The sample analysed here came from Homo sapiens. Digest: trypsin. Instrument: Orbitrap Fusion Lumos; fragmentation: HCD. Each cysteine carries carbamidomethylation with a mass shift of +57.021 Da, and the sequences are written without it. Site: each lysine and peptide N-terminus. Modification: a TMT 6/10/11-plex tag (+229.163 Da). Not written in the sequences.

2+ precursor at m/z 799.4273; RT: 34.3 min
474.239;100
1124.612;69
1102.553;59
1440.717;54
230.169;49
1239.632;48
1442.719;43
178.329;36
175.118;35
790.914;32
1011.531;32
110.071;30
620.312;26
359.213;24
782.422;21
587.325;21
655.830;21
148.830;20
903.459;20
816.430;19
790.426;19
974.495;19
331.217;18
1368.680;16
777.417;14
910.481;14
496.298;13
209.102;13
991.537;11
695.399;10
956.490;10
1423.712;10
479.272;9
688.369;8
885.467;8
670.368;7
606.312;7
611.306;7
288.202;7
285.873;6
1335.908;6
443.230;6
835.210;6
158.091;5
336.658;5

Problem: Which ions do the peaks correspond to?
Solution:
* 110.071 = immonium H
* 158.091 = y1-NH3
* 175.118 = y1
* 209.102 = int HA
* 230.169 = whole tag
* 288.202 = y2
* 331.217 = a1
* 359.213 = b1
* 474.239 = b2
* 479.272 = y4-NH3
* 496.298 = y4
* 587.325 = b3
* 611.306 = b9-H2O(2+)
* 620.312 = b9(2+)
* 655.830 = b10(2+)
* 670.368 = b4-H2O
* 688.369 = b4
* 695.399 = y6
* 782.422 = y7
* 790.426 = prec-H2O(2+)
* 790.914 = prec-NH3(2+)
* 816.430 = b5
* 903.459 = b6
* 910.481 = y8
* 956.490 = b7-H2O
* 974.495 = b7
* 1011.531 = y9
* 1102.553 = b8
* 1124.612 = y10

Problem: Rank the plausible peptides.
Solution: EDITQSAQHALR, 99%

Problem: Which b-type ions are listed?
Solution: b1, b2, b3, b4, b5, b6, b7, b8, b9 and b10.

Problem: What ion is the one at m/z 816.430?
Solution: The peak at m/z 816.430 is assigned to b5, which represents the first 5 residues (EDITQ), charge 1+.

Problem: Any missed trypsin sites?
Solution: None.

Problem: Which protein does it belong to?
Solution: Interleukin enhancer-binding factor 3 (ILF3, Q12906), residues 312 to 323.